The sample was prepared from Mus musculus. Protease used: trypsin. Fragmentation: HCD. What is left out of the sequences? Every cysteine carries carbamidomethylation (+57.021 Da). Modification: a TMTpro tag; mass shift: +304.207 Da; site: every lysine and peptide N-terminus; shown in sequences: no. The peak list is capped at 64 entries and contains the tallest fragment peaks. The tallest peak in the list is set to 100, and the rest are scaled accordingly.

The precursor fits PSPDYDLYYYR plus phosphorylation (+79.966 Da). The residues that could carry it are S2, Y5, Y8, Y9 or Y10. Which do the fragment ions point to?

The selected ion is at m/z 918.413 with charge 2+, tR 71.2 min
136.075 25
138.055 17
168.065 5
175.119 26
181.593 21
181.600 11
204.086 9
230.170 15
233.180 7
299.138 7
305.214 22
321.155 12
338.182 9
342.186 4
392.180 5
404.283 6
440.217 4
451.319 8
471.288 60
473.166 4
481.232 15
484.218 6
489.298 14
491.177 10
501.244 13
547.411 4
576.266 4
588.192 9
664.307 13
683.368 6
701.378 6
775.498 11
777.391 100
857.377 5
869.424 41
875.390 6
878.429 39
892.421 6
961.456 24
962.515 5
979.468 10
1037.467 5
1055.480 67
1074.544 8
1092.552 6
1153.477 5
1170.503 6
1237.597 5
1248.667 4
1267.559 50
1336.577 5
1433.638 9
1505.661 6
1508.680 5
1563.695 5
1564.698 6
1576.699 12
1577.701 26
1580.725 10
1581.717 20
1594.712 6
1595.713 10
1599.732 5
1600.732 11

The modified site is S2, giving PS(ph)PDYDLYYYR. The signal assigned to y7+ at 1055.480, y8+ at 1170.503 and y9+ at 1267.559 is compatible with S2 and not with Y5. Supporting ion data: y5+ at 777.391, y7+ at 1055.480 and y9+ at 1267.559. Fit: S2, not Y8. The observation of y5+ at 777.391, y7+ at 1055.480 and y9+ at 1267.559 is consistent with S2 and inconsistent with Y9.

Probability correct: 0.99
Peaks accounted for:
- 175.119: y1+
- 338.182: y2+
- 501.244: y3+
- 664.307: y4+
- 777.391: y5+
- 892.421: y6+
- 1055.480: y7+
- 1170.503: y8+
- 1267.559: y9+
- 321.155: y2-NH3+
- 484.218: y3-NH3+
- 875.390: y6-NH3+
- 1037.467: y7-H2O+
- 1153.477: y8-NH3+
- 1336.577: y10-H3PO4+
- 471.288: b2-H3PO4+
- 683.368: b4-H3PO4+
- 961.456: b6-H3PO4+
- 1074.544: b7-H3PO4+
- 1237.597: b8-H3PO4+
- 869.424: precursor-H3PO4++
- 392.180: internal-YDL
- 440.217: internal-LYY
- 491.177: internal-PDYD
- 136.075: Y immonium
- 305.214: cleaved tag